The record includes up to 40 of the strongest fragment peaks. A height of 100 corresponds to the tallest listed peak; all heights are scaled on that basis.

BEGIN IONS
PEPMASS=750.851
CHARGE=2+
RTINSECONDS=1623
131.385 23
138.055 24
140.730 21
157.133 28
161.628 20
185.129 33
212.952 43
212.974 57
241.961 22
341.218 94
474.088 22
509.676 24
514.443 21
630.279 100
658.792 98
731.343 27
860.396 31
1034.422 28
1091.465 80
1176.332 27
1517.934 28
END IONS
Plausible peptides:
* ALGPAGC(+71.04)ETDSSPPK, 90%
Formula: C62H101N17O24S | Explained intensity: 55% | Cleavages seen: 5 of 14 | From protein: Agrin (AGRN, A0A3Q1LTY7) | Residues: 887-901 | Neutral mass: 1499.687 Da
Annotated peaks: 341.218 [y3] | 860.396 [y8] | 1091.465 [y10] | 630.279 [y12++] | 658.792 [y13++] | 185.129 [b2] | 157.133 [a2]

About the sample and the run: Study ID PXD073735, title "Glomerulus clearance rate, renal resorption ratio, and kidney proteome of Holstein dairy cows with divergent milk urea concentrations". This sample is of Bos taurus origin. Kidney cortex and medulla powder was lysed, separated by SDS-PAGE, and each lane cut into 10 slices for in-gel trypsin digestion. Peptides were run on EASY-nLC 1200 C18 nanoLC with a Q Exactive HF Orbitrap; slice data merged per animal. Recorded for this sample: strain: German Holstein; material: kidney cortex and medulla; medium: total mixed ration, 15% crude protein. Protease used: trypsin. MS instrument: Q Exactive HF.